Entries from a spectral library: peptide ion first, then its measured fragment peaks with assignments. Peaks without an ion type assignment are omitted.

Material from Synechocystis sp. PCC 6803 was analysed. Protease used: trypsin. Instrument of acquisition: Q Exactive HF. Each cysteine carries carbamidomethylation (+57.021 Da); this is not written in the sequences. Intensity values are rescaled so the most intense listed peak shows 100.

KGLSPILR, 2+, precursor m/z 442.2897
(101.108 7) [a1+]
(169.097 9) [b2-NH3+]
(175.119 16) [y1+]
(186.124 5) [b2+]
(368.229 3) [b4-H2O+]
(386.241 4) [b4+]
(433.285 4) [parent-H2O++]
(433.777 19) [parent-NH3++]
(498.340 30) [y4+]
(585.373 29) [y5+]
(698.456 22) [y6+]
(755.477 100) [y7+]
Posterior probability: 99%